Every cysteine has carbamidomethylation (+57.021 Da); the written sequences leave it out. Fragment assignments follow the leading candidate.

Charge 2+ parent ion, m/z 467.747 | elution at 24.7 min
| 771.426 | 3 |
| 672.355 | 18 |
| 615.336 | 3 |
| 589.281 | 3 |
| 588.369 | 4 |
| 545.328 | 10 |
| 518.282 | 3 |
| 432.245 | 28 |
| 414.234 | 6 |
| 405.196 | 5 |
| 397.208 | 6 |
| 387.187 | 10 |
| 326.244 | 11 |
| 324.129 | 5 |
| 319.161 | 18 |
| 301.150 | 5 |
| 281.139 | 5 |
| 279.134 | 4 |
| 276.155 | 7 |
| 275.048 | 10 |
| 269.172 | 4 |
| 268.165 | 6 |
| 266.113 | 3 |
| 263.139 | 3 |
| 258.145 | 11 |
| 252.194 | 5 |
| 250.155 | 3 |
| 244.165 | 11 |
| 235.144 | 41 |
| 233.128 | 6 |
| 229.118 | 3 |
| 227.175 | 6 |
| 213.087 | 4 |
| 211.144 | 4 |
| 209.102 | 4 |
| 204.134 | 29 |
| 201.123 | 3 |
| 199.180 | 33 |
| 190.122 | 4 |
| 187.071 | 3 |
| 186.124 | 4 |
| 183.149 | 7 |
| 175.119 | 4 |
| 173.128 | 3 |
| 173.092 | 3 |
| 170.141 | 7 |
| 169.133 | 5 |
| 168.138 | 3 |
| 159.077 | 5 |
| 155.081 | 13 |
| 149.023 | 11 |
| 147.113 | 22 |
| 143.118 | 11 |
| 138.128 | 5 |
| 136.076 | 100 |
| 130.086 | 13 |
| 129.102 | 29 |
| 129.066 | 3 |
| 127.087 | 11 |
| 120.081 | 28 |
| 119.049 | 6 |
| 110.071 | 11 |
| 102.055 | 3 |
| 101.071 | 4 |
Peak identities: y1 (147.113), y2 (276.155), y3 (405.196), y4 (518.282), y5 (615.336), y6 (672.355), y7 (771.426), b2 (263.139), y1-H2O (129.102), y1-NH3 (130.086), y2-H2O (258.145), y3-H2O (387.187), a2 (235.144), internal-GPL (268.165), internal-GPLE (397.208), imm. E (102.055), imm. Y (136.076)
Candidate: YVGPLEEK
Posterior probability: 0.99
Mods: none
Matched intensity: 43%
Residues whose order the peaks leave open: none

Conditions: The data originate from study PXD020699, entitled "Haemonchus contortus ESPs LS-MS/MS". The sample analysed here came from Haemonchus contortus. The study looks for Haemonchus contortus excretory-secretory proteins that bind goat TGF-β1, a cytokine regulating immunity in nematode infection. ESPs were incubated with recombinant goat TGF-β1 and co-immunoprecipitated with anti-TGF-β1 antibody, with normal mouse IgG as negative control, and precipitates were identified by shotgun LC-MS/MS. ESPs incubated with goat TGF-β1, co-IP with anti-TGF-β1 or control IgG on Protein A/G agarose; FASP trypsin digestion, C18 desalting; Easy nLC C18 60 min gradient, Q Exactive positive mode, top-20 HCD DDA. Recorded for this sample: material: excretory-secretory products. Peptides were produced with trypsin as the protease. The fragmentation method was HCD, and the measurements were made on Q Exactive.